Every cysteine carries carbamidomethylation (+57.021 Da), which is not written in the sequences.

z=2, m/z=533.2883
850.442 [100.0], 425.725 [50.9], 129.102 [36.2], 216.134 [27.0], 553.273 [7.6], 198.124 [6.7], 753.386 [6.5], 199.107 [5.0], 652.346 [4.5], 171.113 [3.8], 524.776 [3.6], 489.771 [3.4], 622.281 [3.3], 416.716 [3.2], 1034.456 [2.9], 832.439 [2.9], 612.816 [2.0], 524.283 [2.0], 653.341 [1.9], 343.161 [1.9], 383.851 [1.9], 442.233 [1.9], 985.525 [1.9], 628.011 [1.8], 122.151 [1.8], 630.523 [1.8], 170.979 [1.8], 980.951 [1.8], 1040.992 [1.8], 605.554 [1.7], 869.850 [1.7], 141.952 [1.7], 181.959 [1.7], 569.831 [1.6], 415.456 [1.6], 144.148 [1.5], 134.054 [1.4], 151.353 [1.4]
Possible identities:
* SKPTVSQYR (high, 99%)
Mass error: +0.6 ppm
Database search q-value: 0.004
Protein: Heme A synthase COX15 (COX15, P40086)
Position in protein: 233-241
Explained peaks: 198.124 [b2-H2O], 199.107 [b2-NH3], 216.134 [b2], 416.716 [y7-H2O^2+], 425.725 [y7^2+], 489.771 [y8^2+], 524.283 [prec-H2O^2+], 524.776 [prec-NH3^2+], 553.273 [y4], 652.346 [y5], 753.386 [y6], 832.439 [y7-H2O], 850.442 [y7]

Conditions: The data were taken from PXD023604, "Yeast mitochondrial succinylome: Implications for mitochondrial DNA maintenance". Species: Saccharomyces cerevisiae. Sample details: material: mitochondria (mitoplasts); genotype: wild type; extract: anti-succinyllysine enrichment. Peptides were generated by digestion with trypsin. Spectra were recorded on LTQ Orbitrap Elite using HCD fragmentation.